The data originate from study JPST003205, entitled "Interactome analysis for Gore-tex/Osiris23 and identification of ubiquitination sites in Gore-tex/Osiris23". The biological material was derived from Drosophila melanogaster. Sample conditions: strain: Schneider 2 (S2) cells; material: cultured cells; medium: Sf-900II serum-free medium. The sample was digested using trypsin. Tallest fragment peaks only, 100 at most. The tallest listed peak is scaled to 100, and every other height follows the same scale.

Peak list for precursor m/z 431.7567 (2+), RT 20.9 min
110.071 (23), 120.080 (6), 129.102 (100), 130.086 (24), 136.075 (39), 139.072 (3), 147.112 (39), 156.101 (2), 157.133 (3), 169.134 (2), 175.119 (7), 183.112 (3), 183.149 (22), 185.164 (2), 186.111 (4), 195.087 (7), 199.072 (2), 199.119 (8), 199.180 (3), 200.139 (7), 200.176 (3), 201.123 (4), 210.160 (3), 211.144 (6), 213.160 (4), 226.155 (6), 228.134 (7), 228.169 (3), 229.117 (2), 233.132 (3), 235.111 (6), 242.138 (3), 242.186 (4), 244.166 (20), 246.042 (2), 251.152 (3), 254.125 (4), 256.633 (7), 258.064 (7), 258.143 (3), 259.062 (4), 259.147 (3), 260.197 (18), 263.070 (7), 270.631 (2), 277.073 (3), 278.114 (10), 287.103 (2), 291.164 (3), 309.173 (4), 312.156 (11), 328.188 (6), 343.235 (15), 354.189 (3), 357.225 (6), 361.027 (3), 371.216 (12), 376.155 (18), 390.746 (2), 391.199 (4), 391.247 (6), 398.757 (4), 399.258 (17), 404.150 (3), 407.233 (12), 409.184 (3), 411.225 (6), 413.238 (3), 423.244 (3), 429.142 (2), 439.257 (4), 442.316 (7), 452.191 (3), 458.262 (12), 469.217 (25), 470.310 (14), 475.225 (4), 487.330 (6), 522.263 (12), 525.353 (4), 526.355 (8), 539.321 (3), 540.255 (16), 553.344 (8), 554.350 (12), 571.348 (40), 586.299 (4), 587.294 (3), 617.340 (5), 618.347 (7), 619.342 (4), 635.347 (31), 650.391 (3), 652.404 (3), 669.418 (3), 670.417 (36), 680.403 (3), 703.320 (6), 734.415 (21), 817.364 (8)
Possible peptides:
* KVLDM[Oxidation]LK (99%)
Chemical formula: C38H71N9O11S | Monoisotopic mass: 861.4994 Da | Precursor error: -0.6 ppm | Intensity explained: 47% | Protein match: Heat shock protein 83 (Gp93, Q9VAY2) | Residues: 466-472 | Organism: Drosophila melanogaster | Precursor neutral mass: 861.499 Da | Order taken from the database: none
Ions assigned:
  129.102 y1-H2O+
  130.086 y1-NH3+
  147.112 y1+
  200.176 a2+
  210.160 b2-H2O+
  211.144 b2-NH3+
  228.169 b2+
  242.186 y2-H2O+
  260.197 y2+
  309.173 y5-H2O++
  328.188 int(VLD)
  343.235 y3-CH4SO+
  376.155 int(LDM[Oxidation])
  407.233 y3+
  423.244 prec-NH3++
  439.257 b4-NH3+
  458.262 y4-CH4SO+
  475.225 int(VLDM[Oxidation])
  522.263 y4+
  539.321 b5-CH4SO+
  571.348 y5-CH4SO+
  586.299 b5-NH3+
  617.340 y5-H2O+
  635.347 y5+
  652.404 b6-CH4SO+
  670.417 y6-CH4SO+
  734.415 y6+